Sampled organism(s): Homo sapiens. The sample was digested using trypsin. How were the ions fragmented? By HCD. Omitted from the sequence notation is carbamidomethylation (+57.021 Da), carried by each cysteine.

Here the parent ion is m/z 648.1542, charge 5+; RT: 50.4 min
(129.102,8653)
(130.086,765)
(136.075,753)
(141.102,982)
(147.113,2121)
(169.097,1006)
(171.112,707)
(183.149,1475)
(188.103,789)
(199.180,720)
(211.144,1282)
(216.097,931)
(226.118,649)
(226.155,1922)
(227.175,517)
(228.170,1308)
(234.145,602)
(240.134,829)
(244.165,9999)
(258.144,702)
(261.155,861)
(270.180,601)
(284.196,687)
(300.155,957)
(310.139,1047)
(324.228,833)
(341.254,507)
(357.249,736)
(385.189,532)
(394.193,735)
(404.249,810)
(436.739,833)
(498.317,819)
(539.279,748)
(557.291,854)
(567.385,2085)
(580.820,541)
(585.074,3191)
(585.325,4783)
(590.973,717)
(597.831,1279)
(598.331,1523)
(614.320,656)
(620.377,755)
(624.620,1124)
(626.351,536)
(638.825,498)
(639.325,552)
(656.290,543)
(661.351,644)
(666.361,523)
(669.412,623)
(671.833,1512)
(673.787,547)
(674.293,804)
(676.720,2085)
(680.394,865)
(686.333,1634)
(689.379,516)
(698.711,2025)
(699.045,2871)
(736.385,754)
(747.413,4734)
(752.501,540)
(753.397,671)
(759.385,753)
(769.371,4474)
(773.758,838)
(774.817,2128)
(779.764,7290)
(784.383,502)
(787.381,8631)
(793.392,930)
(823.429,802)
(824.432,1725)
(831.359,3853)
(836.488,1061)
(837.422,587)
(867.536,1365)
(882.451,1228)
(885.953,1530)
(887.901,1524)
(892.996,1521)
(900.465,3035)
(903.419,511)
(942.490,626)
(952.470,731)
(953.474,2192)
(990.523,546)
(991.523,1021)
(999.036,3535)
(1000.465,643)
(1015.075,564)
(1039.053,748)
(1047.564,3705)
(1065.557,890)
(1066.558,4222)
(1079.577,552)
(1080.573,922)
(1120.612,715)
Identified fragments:
  147.113 y_1 +K
  244.165 y_2 +P
  357.249 y_3 +L
  567.385 y_5 +PL
  284.196 y_5++
  752.501 y_7 +GK
  867.536 y_8 +D
  498.317 y_9++ +K
  669.412 y_12++ +VKD
  676.720 y_17+++
  1120.612 y_19++ +PD
  747.413 y_19+++
  779.764 y_20+++ +P
  171.112 b_2 +LG
  300.155 b_3 +E
  557.291 b_5 +KE
  686.333 b_6 +E
  787.381 b_7 +T
  394.193 b_7++
  900.465 b_8 +I
  885.953 b_15++
  590.973 b_15+++
  129.102 y_1-H2O
  130.086 y_1-NH3
  226.155 y_2-H2O
  539.279 b_5-H2O
  769.371 b_7-H2O
  385.189 b_7-H2O++
  882.451 b_8-H2O
  759.385 a_7
  1079.577 precursor+++
  310.139 int. PPD
  324.228 int. PLL
  136.075 imm Y
Proposed peptide: LGEKEETIPPDYRLEEVKDKDGKPLLPK, firm
Mods: none
Formula: C145H238N36O47
Error: +0.2 ppm
Explained intensity: 49%
Bonds covered: 17 of 27
Organism: Homo sapiens